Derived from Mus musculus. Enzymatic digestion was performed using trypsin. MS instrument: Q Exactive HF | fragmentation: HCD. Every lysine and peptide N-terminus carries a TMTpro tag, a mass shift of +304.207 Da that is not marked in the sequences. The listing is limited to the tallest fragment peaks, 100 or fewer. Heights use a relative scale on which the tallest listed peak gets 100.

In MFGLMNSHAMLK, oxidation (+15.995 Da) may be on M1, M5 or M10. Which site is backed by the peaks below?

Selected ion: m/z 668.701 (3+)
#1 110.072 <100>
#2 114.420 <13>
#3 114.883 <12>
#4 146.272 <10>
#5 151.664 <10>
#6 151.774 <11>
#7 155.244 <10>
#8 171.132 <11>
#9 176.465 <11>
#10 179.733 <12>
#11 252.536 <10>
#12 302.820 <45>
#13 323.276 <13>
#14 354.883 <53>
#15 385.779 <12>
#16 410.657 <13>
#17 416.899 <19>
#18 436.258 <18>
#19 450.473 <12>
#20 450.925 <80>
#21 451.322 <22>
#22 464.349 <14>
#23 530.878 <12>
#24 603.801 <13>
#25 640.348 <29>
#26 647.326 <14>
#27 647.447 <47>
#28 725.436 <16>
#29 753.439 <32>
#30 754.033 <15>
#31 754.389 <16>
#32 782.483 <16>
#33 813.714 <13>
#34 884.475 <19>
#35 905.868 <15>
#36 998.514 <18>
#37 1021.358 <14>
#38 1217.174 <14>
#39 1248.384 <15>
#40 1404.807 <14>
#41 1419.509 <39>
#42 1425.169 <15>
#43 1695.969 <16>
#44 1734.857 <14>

The modification must be on M10, not on M5, to fit y4 at 782.483, b5 at 884.475 and b6 at 998.514. Ion(s) b3 at 640.348, b4 at 753.439 and b5 at 884.475: match for M10, no match for M1. Position of the modification: M10. Written out: MFGLMNSHAM[Oxidation]LK.

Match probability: 99%
Identified fragments: {"110.07": "imm H", "647.45": "y3-CH4SO", "753.44": "b4", "640.35": "b3", "451.32": "y1", "884.48": "b5", "436.26": "b1", "998.51": "b6", "725.44": "a4", "782.48": "y4", "647.33": "b9++"}